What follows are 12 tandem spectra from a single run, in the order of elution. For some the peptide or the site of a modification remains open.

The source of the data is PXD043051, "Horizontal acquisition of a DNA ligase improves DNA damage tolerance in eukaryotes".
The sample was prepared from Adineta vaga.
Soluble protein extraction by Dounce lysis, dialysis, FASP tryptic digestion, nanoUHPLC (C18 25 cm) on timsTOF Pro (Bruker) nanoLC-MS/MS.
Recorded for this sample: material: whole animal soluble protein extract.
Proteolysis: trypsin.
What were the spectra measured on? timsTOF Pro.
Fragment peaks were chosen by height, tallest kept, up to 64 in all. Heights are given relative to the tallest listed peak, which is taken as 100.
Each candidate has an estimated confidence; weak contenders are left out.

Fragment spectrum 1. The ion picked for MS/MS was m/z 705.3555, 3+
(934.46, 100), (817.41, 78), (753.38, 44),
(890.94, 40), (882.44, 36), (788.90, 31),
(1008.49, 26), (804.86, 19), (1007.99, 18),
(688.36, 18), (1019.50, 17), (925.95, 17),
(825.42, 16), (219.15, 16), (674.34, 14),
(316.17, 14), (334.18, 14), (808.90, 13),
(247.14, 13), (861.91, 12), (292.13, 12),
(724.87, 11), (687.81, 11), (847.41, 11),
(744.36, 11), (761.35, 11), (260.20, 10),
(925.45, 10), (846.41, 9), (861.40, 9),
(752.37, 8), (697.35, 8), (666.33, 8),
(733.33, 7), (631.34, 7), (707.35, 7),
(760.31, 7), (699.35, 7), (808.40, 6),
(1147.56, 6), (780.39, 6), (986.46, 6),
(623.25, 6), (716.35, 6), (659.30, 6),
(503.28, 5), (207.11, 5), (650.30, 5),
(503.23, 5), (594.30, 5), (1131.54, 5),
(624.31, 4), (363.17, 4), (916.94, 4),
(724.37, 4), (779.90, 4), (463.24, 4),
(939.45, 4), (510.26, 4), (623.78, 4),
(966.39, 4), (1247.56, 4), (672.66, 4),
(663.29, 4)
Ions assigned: none made
Call: unknown

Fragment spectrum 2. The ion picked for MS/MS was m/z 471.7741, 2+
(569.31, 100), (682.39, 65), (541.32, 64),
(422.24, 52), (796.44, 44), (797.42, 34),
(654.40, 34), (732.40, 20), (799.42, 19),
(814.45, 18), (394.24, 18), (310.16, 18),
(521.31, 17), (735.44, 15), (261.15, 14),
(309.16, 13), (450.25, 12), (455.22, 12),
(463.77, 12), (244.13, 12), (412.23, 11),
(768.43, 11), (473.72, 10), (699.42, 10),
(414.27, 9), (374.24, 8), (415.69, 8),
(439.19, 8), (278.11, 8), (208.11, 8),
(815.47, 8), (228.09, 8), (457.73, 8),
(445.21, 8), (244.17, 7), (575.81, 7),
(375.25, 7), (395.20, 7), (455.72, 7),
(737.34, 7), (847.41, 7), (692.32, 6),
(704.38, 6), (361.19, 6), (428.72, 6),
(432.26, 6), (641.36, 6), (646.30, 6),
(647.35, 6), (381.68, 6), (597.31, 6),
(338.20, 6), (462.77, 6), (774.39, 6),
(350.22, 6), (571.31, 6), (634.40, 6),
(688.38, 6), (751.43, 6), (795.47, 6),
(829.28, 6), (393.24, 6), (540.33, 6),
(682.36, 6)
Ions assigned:
m/z 261.15: y2
m/z 374.24: y3
m/z 521.31: y4
m/z 634.40: y5
m/z 309.16: b3
m/z 422.24: b4
m/z 569.31: b5
m/z 682.39: b6
m/z 796.44: b7
m/z 244.13: y2-NH3
m/z 699.42: y6-H2O
m/z 350.22: y6-H2O 2+
m/z 208.11: b2-H2O
m/z 394.24: a4
m/z 541.32: a5
m/z 654.40: a6
m/z 462.77: parent-H2O 2+
Call: QPT[-18.0106]IFLNK [45%]

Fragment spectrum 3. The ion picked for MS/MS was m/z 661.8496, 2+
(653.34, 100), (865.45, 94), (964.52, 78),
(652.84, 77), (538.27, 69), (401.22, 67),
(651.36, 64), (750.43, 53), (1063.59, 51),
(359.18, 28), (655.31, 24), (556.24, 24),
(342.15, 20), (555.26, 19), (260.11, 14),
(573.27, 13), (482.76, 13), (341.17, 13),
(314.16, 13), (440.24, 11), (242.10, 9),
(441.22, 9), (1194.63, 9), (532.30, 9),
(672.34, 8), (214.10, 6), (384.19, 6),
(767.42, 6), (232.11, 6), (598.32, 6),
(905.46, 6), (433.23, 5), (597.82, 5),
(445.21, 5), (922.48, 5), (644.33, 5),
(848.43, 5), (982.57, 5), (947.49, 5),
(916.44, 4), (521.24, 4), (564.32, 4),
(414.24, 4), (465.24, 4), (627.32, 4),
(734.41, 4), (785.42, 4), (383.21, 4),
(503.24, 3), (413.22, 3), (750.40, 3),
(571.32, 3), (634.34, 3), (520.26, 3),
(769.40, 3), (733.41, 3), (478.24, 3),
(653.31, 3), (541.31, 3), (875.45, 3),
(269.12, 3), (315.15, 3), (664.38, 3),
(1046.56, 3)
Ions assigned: none made
Call: no reliable match

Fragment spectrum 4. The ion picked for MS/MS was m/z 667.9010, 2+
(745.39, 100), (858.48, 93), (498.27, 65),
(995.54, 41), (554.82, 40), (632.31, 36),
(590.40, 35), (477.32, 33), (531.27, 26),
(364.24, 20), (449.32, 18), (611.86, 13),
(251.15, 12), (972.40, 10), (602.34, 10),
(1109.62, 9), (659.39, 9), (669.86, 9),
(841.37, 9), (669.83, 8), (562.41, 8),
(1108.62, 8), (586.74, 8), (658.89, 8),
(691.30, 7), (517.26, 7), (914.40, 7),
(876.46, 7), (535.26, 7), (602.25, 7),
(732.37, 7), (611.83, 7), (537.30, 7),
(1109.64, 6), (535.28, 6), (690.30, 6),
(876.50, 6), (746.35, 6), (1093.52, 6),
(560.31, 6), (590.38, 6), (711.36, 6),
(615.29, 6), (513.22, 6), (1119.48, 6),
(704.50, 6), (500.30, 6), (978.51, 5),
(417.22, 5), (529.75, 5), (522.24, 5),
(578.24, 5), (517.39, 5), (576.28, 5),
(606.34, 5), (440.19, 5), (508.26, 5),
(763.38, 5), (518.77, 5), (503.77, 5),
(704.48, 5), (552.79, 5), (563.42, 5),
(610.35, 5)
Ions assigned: none made
Call: unknown

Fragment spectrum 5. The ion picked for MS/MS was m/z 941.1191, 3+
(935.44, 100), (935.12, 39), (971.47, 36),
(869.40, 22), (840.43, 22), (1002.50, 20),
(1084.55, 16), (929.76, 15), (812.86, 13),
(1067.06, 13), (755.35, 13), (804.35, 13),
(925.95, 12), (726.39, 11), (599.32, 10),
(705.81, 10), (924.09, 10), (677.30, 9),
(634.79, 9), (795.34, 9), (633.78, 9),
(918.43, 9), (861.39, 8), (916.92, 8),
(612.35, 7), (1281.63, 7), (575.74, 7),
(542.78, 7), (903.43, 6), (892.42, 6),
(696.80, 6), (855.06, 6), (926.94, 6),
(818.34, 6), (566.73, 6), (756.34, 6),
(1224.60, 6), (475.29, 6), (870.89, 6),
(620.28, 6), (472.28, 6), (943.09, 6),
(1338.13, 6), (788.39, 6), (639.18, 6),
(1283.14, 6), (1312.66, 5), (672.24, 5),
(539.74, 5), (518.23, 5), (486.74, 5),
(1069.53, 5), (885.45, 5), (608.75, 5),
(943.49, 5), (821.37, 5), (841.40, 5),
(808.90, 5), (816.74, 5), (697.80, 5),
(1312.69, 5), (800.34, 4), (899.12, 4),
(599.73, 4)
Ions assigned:
m/z 475.29: y4
m/z 612.35: y5
m/z 726.39: y6
m/z 840.43: y7
m/z 971.47: y8
m/z 1084.55: y9
m/z 542.78: y9 2+
m/z 599.32: y10 2+
m/z 1312.66: y11
m/z 885.45: y16 2+
m/z 1002.50: y18 2+
m/z 818.34: b7
m/z 633.78: b11 2+
m/z 677.30: b12 2+
m/z 705.81: b13 2+
m/z 755.35: b14 2+
m/z 812.86: b15 2+
m/z 869.40: b16 2+
m/z 925.95: b17 2+
m/z 1338.13: b24 2+
m/z 672.24: b6-H2O
m/z 800.34: b7-H2O
m/z 575.74: b10-NH3 2+
m/z 696.80: b13-H2O 2+
m/z 804.35: b15-NH3 2+
m/z 916.92: b17-H2O 2+
m/z 935.12: parent-H2O 3+
m/z 935.44: parent-NH3 3+
Call: QM[+15.9949]NNS[+27.9949]AKPHDVSGVDLLMNNHQSLK [50%]; alternatively [+27.9949]-QM[+15.9949]NNSAKPHDVSGVDLLMNNHQSLK [35%]

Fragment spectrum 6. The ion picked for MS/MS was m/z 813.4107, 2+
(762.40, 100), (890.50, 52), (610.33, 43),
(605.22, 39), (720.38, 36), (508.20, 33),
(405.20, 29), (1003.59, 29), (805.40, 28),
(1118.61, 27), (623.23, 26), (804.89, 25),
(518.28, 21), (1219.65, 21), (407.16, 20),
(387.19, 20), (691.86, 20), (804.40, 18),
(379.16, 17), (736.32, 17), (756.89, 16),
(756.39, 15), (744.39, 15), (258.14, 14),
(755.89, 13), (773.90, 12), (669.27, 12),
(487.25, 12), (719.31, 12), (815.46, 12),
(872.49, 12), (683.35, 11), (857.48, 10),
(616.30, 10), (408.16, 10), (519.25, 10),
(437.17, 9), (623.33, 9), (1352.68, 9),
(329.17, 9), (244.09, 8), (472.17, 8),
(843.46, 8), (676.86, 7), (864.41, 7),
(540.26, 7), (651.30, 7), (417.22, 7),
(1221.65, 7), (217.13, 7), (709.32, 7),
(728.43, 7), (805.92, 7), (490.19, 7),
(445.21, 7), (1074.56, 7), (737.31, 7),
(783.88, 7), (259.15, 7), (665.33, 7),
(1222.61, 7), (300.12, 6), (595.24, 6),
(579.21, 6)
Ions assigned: none made
Call: none found

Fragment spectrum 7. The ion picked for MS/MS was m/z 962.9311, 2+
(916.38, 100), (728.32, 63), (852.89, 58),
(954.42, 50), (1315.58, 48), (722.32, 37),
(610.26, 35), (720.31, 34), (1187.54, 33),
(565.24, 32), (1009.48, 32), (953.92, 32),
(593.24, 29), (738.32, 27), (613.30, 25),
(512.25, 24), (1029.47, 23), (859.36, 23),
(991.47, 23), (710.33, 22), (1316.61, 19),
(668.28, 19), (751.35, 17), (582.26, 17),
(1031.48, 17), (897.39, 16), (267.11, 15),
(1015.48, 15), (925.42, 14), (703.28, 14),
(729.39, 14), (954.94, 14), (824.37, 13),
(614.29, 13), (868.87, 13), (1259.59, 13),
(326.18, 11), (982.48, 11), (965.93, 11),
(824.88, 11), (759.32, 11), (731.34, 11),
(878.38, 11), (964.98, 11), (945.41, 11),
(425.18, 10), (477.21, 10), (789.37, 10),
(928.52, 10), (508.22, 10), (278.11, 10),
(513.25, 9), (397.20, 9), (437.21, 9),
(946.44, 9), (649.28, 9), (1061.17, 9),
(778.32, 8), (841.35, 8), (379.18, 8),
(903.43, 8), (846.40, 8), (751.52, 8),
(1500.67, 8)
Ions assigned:
m/z 326.18: y3
m/z 512.25: y5
m/z 613.30: y6
m/z 728.32: y7
m/z 859.36: y8
m/z 916.38: y9
m/z 1029.47: y10
m/z 1187.54: y12
m/z 1315.58: y14
m/z 722.32: y15 2+
m/z 1500.67: y16
m/z 824.37: y17 2+
m/z 852.89: y18 2+
m/z 278.11: b3
m/z 425.18: b4
m/z 610.26: b6
m/z 738.32: b8
m/z 1009.48: b11
m/z 868.87: b18 2+
m/z 925.42: b19 2+
m/z 437.21: y4-H2O
m/z 841.35: y8-H2O
m/z 593.24: b6-NH3
m/z 649.28: b7-H2O
m/z 720.31: b8-H2O
m/z 778.32: b9-NH3
m/z 878.38: b10-H2O
m/z 991.47: b11-H2O
m/z 953.92: parent-H2O 2+
m/z 954.42: parent-NH3 2+
m/z 267.11: int EH
Call: GYGFGQGAGTLGMDTGEHLG [99%]
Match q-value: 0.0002 | Order not shown by the fragments: G1-Y2, G7-A8, G9-T10, G16-E17

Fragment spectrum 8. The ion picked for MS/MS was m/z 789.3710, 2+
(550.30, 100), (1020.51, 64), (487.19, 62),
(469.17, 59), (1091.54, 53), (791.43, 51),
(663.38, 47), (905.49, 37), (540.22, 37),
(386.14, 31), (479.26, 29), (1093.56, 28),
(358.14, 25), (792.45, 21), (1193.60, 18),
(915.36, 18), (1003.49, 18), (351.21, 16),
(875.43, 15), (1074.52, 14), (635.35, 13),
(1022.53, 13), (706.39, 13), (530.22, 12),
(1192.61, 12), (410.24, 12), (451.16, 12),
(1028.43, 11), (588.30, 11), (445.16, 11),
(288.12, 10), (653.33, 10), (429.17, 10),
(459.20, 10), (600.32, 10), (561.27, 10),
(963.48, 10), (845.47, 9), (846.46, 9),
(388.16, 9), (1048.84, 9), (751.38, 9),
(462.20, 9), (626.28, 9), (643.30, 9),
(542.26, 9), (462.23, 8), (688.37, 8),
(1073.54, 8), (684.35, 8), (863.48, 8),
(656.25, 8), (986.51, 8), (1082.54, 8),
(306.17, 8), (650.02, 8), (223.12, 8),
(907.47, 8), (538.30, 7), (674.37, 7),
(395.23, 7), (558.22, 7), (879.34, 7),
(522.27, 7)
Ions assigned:
m/z 351.21: y3
m/z 479.26: y4
m/z 550.30: y5
m/z 663.38: y6
m/z 791.43: y7
m/z 905.49: y8
m/z 1020.51: y9
m/z 1091.54: y10
m/z 1192.61: y11
m/z 386.14: b3
m/z 487.19: b4
m/z 558.22: b5
m/z 915.36: b8
m/z 1028.43: b9
m/z 462.23: y4-NH3
m/z 1003.49: y9-NH3
m/z 1073.54: y10-H2O
m/z 1074.52: y10-NH3
m/z 588.30: y11-NH3 2+
m/z 469.17: b4-H2O
m/z 540.22: b5-H2O
m/z 358.14: a3
m/z 429.17: int ADNQ
Call: C[+39.9949]EITADNQLAQGFK [70%]

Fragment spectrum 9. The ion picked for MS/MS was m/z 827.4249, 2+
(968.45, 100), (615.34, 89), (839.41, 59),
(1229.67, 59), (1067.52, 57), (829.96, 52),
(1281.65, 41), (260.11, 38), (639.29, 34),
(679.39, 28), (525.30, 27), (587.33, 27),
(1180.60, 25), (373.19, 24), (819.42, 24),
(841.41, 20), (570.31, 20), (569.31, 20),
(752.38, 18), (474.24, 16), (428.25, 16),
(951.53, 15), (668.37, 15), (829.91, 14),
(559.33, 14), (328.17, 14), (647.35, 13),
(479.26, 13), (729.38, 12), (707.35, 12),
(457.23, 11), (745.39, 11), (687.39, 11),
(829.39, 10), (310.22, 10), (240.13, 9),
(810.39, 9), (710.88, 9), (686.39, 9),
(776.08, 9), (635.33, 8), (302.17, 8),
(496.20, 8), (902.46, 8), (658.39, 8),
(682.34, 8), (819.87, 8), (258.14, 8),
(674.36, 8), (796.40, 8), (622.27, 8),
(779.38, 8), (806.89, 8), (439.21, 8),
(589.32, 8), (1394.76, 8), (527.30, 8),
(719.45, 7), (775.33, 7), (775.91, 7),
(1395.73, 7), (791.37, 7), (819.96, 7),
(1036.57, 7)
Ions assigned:
m/z 479.26: y4
m/z 639.29: y5
m/z 752.38: y6
m/z 1067.52: y9
m/z 1180.60: y10
m/z 1281.65: y11
m/z 260.11: b2
m/z 373.19: b3
m/z 474.24: b4
m/z 587.33: b5
m/z 902.46: b8
m/z 258.14: y2-NH3
m/z 622.27: y5-NH3
m/z 569.31: b5-H2O
m/z 559.33: a5
Call: MQITLTE[+14.0157]ALC[+57.0215]GFQK [85%]
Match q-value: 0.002 | Order not shown by the fragments: M1-Q2, T6-A8, G11-K14

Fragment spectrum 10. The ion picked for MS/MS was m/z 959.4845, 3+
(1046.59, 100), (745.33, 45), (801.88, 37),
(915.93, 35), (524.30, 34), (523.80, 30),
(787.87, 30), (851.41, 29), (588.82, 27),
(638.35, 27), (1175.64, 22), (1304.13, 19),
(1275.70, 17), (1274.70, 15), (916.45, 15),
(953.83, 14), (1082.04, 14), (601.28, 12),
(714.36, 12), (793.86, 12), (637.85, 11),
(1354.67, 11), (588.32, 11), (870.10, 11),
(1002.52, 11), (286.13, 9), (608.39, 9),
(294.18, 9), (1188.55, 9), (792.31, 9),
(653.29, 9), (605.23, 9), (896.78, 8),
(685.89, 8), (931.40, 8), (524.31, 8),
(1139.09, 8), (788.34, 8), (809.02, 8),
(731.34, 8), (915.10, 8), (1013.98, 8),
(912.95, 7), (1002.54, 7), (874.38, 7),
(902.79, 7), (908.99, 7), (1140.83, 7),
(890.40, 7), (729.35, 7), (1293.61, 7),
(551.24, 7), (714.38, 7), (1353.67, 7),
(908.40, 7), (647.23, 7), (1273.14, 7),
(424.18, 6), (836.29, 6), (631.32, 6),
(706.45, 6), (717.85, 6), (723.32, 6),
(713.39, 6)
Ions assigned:
m/z 294.18: y2
m/z 1175.64: y10
m/z 588.32: y10 2+
m/z 1274.70: y11
m/z 637.85: y11 2+
m/z 908.99: y16 2+
m/z 1082.04: y18 2+
m/z 1304.13: y22 2+
m/z 1353.67: y23 2+
m/z 601.28: b6
m/z 714.36: b7
m/z 874.38: b8
m/z 1188.55: b10
m/z 745.33: b13 2+
m/z 801.88: b14 2+
m/z 851.41: b15 2+
m/z 685.89: y12-NH3 2+
m/z 714.38: y13-NH3 2+
m/z 953.83: parent-NH3 3+
m/z 1275.70: y11 13C
Call: GIVTDDIC[+57.0215]WKEDGIVDPNEVITIFK [90%]
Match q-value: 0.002 | From protein: Purine nucleoside phosphorylase (BJG266_LOCUS37336, A0A818LVY3) | Residues: 213-237 | Order not shown by the fragments: G1-I2, T4-D6, E11-G13, D16-I23, F24-K25

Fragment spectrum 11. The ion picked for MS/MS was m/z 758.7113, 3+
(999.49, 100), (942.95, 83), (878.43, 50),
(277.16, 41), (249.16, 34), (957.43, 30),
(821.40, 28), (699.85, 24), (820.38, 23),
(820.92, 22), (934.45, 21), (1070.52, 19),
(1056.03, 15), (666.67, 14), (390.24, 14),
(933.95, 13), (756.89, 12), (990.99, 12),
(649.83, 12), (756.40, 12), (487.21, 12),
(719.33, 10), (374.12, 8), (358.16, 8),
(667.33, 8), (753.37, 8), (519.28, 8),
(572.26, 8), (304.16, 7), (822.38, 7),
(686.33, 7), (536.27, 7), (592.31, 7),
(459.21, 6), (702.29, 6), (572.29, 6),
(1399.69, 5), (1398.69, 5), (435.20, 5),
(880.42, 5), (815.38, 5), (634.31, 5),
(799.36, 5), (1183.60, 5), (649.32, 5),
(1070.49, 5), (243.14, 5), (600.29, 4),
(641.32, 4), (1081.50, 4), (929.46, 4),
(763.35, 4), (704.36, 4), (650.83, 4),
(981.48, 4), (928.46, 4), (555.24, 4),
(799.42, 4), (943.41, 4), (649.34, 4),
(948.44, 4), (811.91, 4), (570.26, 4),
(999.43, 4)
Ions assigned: none made
Call: none found

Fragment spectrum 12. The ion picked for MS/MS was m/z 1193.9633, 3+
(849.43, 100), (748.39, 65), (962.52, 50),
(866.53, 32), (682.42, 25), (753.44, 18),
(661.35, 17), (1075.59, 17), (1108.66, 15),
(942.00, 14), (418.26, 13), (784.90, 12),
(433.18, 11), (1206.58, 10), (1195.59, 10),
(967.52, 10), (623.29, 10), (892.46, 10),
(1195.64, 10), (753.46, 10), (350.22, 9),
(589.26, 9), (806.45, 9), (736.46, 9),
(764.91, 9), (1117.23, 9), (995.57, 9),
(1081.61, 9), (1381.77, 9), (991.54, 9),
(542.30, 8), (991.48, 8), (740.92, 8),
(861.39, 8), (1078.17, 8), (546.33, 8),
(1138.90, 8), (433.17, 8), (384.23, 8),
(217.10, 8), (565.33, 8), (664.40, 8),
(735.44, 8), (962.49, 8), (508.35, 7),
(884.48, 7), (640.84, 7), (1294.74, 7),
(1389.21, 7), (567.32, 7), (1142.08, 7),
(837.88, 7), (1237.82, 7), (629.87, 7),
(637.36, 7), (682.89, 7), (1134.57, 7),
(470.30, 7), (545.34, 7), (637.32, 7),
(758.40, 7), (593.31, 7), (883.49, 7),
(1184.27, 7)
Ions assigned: none made
Call: unknown